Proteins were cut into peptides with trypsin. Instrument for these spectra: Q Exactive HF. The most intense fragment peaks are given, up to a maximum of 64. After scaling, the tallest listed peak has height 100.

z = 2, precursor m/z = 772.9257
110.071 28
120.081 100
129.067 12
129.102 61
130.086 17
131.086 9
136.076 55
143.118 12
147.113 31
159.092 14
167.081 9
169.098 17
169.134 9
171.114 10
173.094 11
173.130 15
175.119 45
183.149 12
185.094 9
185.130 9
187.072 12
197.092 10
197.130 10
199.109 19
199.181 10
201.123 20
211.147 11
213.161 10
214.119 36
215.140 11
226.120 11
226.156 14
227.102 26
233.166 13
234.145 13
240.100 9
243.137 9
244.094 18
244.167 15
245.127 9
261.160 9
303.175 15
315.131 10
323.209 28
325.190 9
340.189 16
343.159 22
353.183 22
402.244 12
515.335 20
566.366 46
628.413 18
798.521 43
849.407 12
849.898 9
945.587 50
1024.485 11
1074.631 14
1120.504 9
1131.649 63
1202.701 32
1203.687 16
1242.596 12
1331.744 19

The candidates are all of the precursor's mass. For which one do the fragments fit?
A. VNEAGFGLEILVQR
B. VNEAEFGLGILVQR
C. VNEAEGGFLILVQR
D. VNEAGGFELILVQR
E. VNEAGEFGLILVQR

Candidate E, VNEAGEFGLILVQR.

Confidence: high
Explained peaks:
175.119 → y1
303.175 → y2
402.244 → y3
515.335 → y4
628.413 → y5
798.521 → y7
945.587 → y8
1074.631 → y9
1131.649 → y10
1202.701 → y11
1331.744 → y12
214.119 → b2
343.159 → b3
197.092 → b2-17
315.131 → int. NEA
120.081 → F immonium